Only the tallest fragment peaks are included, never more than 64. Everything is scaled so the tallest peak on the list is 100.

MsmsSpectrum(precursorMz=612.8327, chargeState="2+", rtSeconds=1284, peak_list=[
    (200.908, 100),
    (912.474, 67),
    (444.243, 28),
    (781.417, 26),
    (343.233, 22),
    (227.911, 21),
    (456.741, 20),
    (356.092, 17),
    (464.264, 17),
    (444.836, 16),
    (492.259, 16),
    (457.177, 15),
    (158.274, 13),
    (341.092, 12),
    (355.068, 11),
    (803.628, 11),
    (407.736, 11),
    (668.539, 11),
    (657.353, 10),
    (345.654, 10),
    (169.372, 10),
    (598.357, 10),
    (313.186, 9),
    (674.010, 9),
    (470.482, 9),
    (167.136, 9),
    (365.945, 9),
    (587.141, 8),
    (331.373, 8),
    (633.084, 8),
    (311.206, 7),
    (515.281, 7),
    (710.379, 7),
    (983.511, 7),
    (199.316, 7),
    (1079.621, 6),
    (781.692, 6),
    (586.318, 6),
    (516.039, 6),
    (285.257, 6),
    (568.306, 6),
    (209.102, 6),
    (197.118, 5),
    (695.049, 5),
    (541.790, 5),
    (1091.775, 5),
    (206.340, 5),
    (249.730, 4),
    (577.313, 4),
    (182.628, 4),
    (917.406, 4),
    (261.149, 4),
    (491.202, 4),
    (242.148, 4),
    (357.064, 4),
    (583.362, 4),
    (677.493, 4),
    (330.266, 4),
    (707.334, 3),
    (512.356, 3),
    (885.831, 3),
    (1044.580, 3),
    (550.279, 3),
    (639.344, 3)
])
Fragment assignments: 912.474 y10, 444.243 y4, 781.417 b10, 456.741 y10++, 492.259 y11++, 657.353 y7, 313.186 b4, 515.281 y5, 710.379 b9, 983.511 y11, 586.318 y6, 568.306 b7, 541.790 y12++, 577.313 y13++, 242.148 b3, 639.344 b8
Possible sequences:
- AAVAPSAAAAPAEK | very high
PTMs: none; Mass error: -0.1 ppm; Share of listed intensity explained: 32%; Neutral mass: 1223.651 Da; Cleavage: one end was not made by the enzyme; Residues the ladder does not order: P5-A7, P11-K14

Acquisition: Origin (species): Bombyx mori. Protein cleavage by trypsin. Analysis was carried out on LTQ Orbitrap.